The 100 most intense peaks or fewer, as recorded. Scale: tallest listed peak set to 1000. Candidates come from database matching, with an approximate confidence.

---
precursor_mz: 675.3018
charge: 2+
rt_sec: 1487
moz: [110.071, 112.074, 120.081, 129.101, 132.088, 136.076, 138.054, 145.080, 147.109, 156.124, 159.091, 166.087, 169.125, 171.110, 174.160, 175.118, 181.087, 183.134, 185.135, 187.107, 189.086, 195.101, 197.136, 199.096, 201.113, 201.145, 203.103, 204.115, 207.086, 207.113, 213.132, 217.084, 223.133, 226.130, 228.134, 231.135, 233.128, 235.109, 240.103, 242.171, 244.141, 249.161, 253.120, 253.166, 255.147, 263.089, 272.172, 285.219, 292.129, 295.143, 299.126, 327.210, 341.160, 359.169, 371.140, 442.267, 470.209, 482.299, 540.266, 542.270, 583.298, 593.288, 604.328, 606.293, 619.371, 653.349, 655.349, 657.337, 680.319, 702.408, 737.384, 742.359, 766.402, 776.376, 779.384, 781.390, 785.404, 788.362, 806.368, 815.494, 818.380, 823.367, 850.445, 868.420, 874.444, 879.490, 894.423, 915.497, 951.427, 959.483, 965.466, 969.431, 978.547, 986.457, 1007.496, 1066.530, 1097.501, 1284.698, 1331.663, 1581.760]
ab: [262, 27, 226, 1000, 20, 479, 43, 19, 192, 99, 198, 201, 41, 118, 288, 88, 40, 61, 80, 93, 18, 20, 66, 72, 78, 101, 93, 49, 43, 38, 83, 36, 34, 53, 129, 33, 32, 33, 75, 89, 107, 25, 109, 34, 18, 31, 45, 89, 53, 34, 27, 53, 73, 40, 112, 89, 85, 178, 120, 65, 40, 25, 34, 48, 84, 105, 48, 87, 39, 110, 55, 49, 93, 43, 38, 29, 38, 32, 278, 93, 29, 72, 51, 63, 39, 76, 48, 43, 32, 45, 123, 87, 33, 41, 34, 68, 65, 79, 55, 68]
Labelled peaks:
F immonium 120.081
Y immonium 136.076
y1 166.087
y2-H2O 235.109
y2 253.120
b6 606.293
b8-H2O 788.362
b8 806.368
b9-H2O 951.427
b9 969.431
b10 1097.501
Leading candidate: KFGDSAAEYQSF (80%)
Observed mass: 1348.589 Da

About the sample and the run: The proteins had been digested by trypsin.